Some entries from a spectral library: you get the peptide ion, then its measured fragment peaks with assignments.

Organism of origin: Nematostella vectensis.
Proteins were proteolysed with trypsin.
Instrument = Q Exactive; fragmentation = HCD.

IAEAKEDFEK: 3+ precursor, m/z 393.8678
84.045 8 [E-18 immonium]; 84.081 23 [K-17 immonium]; 86.097 100 [L/I immonium]; 101.071 3; 102.055 9 [E immonium]; 110.072 21
116.071 7; 120.081 12 [F immonium]; 129.102 36 [y1-18]; 130.086 14 [y1-17]; 136.076 9; 143.081 4
147.113 19 [y1]; 155.082 6; 157.133 13 [a2]; 161.092 4; 167.093 3; 173.092 13 [internal-AE-28]
175.120 6; 185.128 6 [b2]; 189.087 2; 195.088 5; 197.128 2; 200.139 4 [internal-AK]
201.087 13 [internal-AE]; 212.102 2; 223.155 2; 240.134 2; 251.150 3; 258.146 4 [y2-18]
272.125 3 [internal-AEA]; 273.163 2; 276.155 3 [y2]; 288.202 2; 310.175 2; 314.136 4
314.669 2; 329.191 2; 352.196 3; 377.185 4; 381.541 2; 384.721 2
387.542 3; 398.197 2 [y6^2]; 423.222 6 [y3]; 424.759 2; 425.262 5; 433.717 13 [y7^2]
444.749 2; 487.259 2; 489.232 15 [y8-18^2]; 495.775 2; 498.238 4 [y8^2]; 515.747 2
524.329 2; 533.756 22 [y9^2]; 535.298 2; 538.252 4 [y4]; 616.301 4; 644.287 2
649.282 2 [y5-18]; 667.292 8 [y5]; 795.386 4 [y6]; 866.426 7 [y7]
P(correct): 0.99